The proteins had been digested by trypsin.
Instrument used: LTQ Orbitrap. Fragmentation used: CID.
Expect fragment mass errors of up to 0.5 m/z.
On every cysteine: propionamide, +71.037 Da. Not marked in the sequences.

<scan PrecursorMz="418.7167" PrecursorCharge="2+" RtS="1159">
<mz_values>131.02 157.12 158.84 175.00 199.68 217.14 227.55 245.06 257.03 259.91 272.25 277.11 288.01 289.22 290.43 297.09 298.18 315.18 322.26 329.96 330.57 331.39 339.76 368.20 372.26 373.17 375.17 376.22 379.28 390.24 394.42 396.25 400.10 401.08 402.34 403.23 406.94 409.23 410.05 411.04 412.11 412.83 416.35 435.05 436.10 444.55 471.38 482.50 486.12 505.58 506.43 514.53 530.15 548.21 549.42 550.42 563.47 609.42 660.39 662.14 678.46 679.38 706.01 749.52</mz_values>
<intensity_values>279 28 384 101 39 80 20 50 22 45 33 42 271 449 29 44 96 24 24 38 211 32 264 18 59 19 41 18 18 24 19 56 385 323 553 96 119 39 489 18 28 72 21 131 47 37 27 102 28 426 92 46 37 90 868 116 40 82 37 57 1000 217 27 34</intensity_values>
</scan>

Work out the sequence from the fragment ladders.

At charge 2+, a precursor m/z of 418.7167 gives a neutral mass of 835.419 Da.

y ions in order from the C-terminus, measured from water plus a proton (19.018):
y1 175.00: +155.98 = R
y2 289.22: +114.22 = N
y3 402.34: +113.12 = L/I
y4 549.42: +147.08 = F
y5 678.46: +129.04 = E
The gap from the last y ion to the whole peptide (MH+) is 157.97, which corresponds to a gap consistent with A + S, or G + T

b fragments, read from the N-terminus, starting with one proton (1.007):
b2 158.84: +157.83 = a gap consistent with A + S, or G + T
b3 288.01: +129.17 = E
b4 435.05: +147.04 = F
b5 548.21: +113.16 = L/I
b6 662.14: +113.93 = N
From the final b ion to the whole peptide (MH+ minus water): 156.28 = R

Result: [gap 157.83]EFLNR, incomplete where a mass is shown. Any L could be I.

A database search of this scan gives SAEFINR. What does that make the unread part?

SA accounts for the 157.83 gap (calc. 158.069).
Whole peptide: calculated 835.419 Da, measured 835.419.

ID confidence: very strong
Peak annotations:
m/z 131.02: a(2)
m/z 157.12: y(1)-H2O
m/z 158.84: b(2)
m/z 175.00: y(1)
m/z 288.01: b(3)
m/z 289.22: y(2)
m/z 339.76: y(5) 2+
m/z 402.34: y(3)
m/z 403.23: y(3) isotope
m/z 410.05: precursor-H2O 2+
m/z 435.05: b(4)
m/z 436.10: b(4) isotope
m/z 530.15: b(5)-H2O
m/z 548.21: b(5)
m/z 549.42: y(4)
m/z 550.42: y(4) isotope
m/z 660.39: y(5)-H2O
m/z 662.14: b(6)
m/z 678.46: y(5)
m/z 679.38: y(5) isotope